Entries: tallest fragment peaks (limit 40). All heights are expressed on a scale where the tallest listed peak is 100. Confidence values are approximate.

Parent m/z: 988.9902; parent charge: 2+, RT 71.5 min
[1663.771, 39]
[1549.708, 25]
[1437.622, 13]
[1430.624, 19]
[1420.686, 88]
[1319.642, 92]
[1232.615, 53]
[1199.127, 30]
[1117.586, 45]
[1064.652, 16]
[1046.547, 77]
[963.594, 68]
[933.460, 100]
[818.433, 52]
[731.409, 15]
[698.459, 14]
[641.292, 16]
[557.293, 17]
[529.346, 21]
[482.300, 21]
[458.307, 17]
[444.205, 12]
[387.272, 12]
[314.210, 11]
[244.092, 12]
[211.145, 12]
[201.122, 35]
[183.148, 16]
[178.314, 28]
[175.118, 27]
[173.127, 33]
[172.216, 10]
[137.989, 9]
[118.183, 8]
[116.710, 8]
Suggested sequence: SLLNETSDALDSSDAALVR [confident, 99%]
Mods: none | Molecular formula: C81H137N23O34 | Error: -2.0 ppm | Explained intensity: 74% | Backbone bonds with an ion: 15 of 18 | Taxon: Rhodotorula toruloides
Assigned peaks:
[1663.771, 39] "y16"
[1549.708, 25] "y15"
[1437.622, 13] "unassigned"
[1430.624, 19] "b14-H2O"
[1420.686, 88] "y14"
[1319.642, 92] "y13"
[1232.615, 53] "y12"
[1199.127, 30] "unassigned"
[1117.586, 45] "y11"
[1064.652, 16] "unassigned"
[1046.547, 77] "y10"
[963.594, 68] "unassigned"
[933.460, 100] "y9"
[818.433, 52] "y8"
[731.409, 15] "y7"
[698.459, 14] "unassigned"
[641.292, 16] "unassigned"
[557.293, 17] "b5"
[529.346, 21] "y5"
[482.300, 21] "unassigned"
[458.307, 17] "y4"
[444.205, 12] "unassigned"
[387.272, 12] "y3"
[314.210, 11] "b3"
[244.092, 12] "internal NE"
[211.145, 12] "unassigned"
[201.122, 35] "b2"
[183.148, 16] "unassigned"
[178.314, 28] "unassigned"
[175.118, 27] "y1"
[173.127, 33] "a2"
[172.216, 10] "unassigned"
[137.989, 9] "unassigned"
[118.183, 8] "unassigned"
[116.710, 8] "unassigned"

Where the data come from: Organisms in this study: Yarrowia lipolytica and Rhodotorula toruloides. Sample details: strain: IFO0880; material: cells; method: label-free data-dependent acquisition, Orbitrap Fusion Lumos. The sample was digested using trypsin. Precursor fragmentation: HCD.